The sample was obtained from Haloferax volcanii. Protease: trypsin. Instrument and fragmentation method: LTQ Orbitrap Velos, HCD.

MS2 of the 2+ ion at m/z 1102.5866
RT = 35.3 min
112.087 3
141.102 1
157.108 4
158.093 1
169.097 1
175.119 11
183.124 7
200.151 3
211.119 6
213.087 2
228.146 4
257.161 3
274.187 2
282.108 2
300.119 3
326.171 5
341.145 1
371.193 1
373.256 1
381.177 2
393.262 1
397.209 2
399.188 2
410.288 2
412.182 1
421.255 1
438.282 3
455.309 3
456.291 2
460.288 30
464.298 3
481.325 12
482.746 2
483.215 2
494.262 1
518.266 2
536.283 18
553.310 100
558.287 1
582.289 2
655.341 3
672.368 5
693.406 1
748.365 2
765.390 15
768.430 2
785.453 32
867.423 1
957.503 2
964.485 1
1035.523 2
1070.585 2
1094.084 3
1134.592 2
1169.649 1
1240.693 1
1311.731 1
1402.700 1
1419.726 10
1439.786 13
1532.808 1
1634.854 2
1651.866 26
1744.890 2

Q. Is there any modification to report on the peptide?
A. Negative.

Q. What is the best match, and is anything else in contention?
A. RAPLDPDGAAAVLGDLPDSVVR
How sure: 99%
Could also be: none in contention

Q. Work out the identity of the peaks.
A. 175.119 = y1; 274.187 = y2; 373.256 = y3; 460.288 = y4; 672.368 = y6; 785.453 = y7; 957.503 = y9; 1070.585 = y10; 1169.649 = y11; 1240.693 = y12; 1311.731 = y13; 1439.786 = y15; 1651.866 = y17; 228.146 = b2; 438.282 = b4; 553.310 = b5; 765.390 = b7; 964.485 = b10; 1035.523 = b11; 518.266 = b11++; 1134.592 = b12; 1419.726 = b15; 1532.808 = b16; 1744.890 = b18; 157.108 = y1-H2O; 158.093 = y1-NH3; 257.161 = y2-NH3; 558.287 = y5-NH3; 655.341 = y6-NH3; 768.430 = y7-NH3; 1634.854 = y17-NH3; 211.119 = b2-NH3; 421.255 = b4-NH3; 536.283 = b5-NH3; 748.365 = b7-NH3; 1402.700 = b15-NH3; 200.151 = a2; 410.288 = a4; 1094.084 = p-NH3++; 141.102 = int(AP-CO); 169.097 = int(AP); 213.087 = int(DP); 282.108 = int(PDS-H2O); 300.119 = int(PDS); 326.171 = int(PLD); 341.145 = int(PDGA); 397.209 = int(APLD); 399.188 = int(PDSV); 412.182 = int(PDGAA); 112.087 = Imm-R-NH3

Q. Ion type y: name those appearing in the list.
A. y1, y2, y3, y4, y6, y7, y9, y10, y11, y12, y13, y15 and y17.

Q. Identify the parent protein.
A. GTP-binding protein (JK351_06720, A0A8T5CPA8), residues 293 to 314; number of other genes with the same peptide: 2.